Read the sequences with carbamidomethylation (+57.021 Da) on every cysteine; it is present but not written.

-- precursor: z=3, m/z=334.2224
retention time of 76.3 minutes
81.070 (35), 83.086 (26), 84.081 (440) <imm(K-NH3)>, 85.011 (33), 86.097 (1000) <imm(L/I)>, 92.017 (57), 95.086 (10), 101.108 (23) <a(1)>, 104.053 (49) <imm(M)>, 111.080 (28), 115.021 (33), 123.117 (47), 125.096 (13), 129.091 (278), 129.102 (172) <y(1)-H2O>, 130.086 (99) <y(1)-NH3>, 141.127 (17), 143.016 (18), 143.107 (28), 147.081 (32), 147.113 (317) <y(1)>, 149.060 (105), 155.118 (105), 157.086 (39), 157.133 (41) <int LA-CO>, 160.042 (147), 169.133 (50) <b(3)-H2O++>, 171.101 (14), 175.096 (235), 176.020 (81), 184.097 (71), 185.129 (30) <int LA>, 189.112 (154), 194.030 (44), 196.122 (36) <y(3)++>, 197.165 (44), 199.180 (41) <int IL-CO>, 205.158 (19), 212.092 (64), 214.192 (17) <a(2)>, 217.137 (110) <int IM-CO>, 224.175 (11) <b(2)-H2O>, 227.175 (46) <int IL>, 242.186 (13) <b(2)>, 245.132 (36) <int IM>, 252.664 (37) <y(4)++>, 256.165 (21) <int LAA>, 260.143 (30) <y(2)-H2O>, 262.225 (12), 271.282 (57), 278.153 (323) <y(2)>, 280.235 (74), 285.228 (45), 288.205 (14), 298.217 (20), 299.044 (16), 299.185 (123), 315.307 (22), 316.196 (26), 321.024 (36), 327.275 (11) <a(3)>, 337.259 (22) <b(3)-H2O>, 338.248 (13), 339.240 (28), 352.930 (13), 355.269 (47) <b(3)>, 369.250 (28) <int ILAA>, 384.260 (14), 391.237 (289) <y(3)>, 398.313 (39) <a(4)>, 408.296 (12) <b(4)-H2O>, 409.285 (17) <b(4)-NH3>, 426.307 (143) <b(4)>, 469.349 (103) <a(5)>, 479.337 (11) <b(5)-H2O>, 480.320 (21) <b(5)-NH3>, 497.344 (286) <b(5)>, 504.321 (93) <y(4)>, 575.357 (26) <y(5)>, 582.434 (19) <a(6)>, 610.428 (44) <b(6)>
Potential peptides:
1. KILAAIIMK [90%]
Mods: none; Formula: C47H89N11O10S; Precursor mass error: -6.1 ppm; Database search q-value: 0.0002; Observed mass: 999.645 Da; Stretches of unproven order: K1-I2

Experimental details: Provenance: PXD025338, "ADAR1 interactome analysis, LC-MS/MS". Origin (species): Homo sapiens. Recorded for this sample: strain: HEK-293T; material: cells. Proteolysis: trypsin. How were the spectra acquired? On Q Exactive, using HCD.